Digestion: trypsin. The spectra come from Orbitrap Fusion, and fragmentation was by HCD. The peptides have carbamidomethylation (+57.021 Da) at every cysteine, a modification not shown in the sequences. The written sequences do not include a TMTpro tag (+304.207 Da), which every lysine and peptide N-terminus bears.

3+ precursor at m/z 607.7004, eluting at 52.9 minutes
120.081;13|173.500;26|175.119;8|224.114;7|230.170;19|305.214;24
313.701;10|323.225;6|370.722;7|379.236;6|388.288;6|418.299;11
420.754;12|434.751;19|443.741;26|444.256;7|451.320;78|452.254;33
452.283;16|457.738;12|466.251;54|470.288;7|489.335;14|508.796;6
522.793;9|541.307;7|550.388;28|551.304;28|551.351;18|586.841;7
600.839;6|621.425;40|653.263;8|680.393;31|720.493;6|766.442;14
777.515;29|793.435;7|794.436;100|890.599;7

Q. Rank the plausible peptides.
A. FVENHLGVAVK, 99%

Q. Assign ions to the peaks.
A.
120.081	immonium F
305.214	tag ion
451.320	y1
452.283	b1
457.738	b5-17^2
466.251	b5^2
522.793	b6^2
550.388	y2
551.304	b7^2
551.351	b2
600.839	b8^2
621.425	y3
680.393	b3
720.493	y4
766.442	a4
777.515	y5
794.436	b4
890.599	y6

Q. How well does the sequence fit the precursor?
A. From the calculated m/z, 607.7008, an error of -0.6 ppm follows.

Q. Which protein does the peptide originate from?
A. Adenylosuccinate synthetase isozyme 1 (Adss1, M0R629), residues 432 to 442.

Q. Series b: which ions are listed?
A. b1, b2, b3, b4, b5, b6, b7 and b8.

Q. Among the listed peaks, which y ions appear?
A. y1, y2, y3, y4, y5 and y6.